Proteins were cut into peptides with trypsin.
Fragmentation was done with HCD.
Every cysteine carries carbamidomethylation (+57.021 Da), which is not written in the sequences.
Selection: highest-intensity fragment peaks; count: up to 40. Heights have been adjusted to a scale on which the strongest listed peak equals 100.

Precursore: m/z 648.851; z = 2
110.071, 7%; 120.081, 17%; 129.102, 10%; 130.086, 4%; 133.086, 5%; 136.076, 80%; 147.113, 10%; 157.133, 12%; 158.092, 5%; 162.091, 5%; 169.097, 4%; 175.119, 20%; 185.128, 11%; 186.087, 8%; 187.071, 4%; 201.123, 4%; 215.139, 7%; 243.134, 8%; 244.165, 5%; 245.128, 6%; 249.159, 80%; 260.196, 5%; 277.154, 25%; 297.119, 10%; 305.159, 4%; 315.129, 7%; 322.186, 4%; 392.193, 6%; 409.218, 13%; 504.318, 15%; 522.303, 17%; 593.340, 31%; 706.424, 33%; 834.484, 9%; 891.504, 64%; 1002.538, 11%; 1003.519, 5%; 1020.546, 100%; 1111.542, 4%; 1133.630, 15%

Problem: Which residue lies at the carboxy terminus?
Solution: Arginine, i.e. R.

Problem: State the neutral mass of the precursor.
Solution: Computed: 1295.687 Da. Method: (m/z − 1.00728) × 2.

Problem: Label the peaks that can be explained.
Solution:
- 175.119: y1
- 322.186: y2
- 409.218: y3
- 522.303: y4
- 593.340: y5
- 706.424: y6
- 834.484: y7
- 891.504: y8
- 1020.546: y9
- 1133.630: y10
- 277.154: b2
- 158.092: y1-NH3
- 305.159: y2-NH3
- 392.193: y3-NH3
- 1002.538: y9-H2O
- 1003.519: y9-NH3
- 249.159: a2
- 157.133: internal-LA-CO
- 185.128: internal-LA
- 186.087: internal-GQ
- 187.071: internal-EG
- 201.123: internal-LS
- 215.139: internal-LE-CO
- 243.134: internal-LE
- 297.119: internal-EGQ-H2O
- 315.129: internal-EGQ
- 120.081: imm(F)
- 136.076: imm(Y)

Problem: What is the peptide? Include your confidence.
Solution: YLEGQLALSFR
ID confidence: 99%

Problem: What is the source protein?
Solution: ATP-binding cassette sub-family D member 1 (ABCD1, P33897), residues 153 to 163.

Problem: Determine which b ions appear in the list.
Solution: b2.